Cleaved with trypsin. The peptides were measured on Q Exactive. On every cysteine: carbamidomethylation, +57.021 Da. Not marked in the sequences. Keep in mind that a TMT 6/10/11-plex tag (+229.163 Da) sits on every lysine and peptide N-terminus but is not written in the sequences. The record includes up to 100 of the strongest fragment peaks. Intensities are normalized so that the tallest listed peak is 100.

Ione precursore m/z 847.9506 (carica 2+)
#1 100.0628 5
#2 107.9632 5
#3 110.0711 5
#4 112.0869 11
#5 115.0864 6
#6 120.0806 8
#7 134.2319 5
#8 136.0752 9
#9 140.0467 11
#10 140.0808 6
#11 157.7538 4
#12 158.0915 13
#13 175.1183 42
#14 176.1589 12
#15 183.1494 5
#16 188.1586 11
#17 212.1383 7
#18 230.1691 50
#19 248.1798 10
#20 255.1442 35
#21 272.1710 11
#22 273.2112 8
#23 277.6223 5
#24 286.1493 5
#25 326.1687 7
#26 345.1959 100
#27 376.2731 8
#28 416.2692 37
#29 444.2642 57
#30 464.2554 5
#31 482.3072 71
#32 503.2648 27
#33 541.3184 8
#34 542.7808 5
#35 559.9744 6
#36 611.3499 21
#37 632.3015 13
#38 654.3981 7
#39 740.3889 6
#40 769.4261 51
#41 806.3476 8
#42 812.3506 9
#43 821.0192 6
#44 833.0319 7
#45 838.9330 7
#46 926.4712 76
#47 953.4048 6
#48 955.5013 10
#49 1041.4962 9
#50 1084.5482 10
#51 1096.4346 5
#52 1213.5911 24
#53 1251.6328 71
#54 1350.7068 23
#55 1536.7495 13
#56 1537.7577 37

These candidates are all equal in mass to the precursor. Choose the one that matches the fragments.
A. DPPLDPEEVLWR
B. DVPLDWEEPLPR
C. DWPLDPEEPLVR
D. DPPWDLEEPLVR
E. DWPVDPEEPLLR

DVPLDWEEPLPR, labeled B. b and y ions matched in the spectrum: 3 for A, 17 for B, 3 for C, 3 for D and 3 for E.

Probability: 0.99
Labelled peaks:
112.0869	imm(R-NH3)
158.0915	y1-NH3
175.1183	y1
230.1691	whole tag
255.1442	y2-NH3
272.1710	y2
326.1687	PLD internal
345.1959	b1
416.2692	a2
444.2642	b2
482.3072	y4
541.3184	b3
611.3499	y5
654.3981	b4
740.3889	y6
769.4261	b5
926.4712	y7
955.5013	b6
1041.4962	y8
1084.5482	b7
1213.5911	b8
1251.6328	y10
1350.7068	y11